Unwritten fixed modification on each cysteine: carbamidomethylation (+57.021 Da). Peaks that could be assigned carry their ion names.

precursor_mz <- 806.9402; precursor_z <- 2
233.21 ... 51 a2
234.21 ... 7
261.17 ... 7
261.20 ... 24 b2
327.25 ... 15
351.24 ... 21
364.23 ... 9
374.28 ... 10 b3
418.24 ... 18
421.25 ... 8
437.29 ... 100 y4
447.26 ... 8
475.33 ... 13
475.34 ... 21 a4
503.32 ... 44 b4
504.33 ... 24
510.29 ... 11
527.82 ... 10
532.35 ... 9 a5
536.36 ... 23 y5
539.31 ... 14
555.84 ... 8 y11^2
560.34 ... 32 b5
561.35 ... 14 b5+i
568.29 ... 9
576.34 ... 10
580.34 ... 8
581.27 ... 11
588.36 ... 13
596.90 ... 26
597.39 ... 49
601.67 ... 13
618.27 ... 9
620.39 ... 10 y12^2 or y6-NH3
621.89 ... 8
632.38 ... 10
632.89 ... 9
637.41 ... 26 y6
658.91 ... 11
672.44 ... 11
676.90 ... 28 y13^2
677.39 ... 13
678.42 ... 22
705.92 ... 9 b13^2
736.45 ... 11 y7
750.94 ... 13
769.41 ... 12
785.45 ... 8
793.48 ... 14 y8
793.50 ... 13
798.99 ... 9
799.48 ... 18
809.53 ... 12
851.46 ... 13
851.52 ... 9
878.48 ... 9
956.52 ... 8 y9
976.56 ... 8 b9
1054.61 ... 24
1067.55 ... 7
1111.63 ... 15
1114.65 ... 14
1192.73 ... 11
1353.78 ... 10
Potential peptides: {"IFLEGPYGVTVPHIA": "very high, 99%"}
Modified residues: none
Monoisotopic mass: 1611.8661 Da
Error: -0.1 ppm
Share of listed intensity explained: 43%
Backbone bonds with an ion: 11 of 14
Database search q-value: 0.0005
Protein match: Ferric/cupric reductase transmembrane component 1 (FRE1, P32791)
Taxon: Saccharomyces cerevisiae
Precursor neutral mass: 1611.866 Da
Peptide ends: one end was not made by the enzyme

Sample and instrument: Origin (species): Saccharomyces cerevisiae. The sample: strain: BY4741; material: isolated vacuoles; genotype: vps35 deletion; time: stationary phase. The digest was prepared with trypsin. MS2 resolution: low (0.5 m/z tolerance).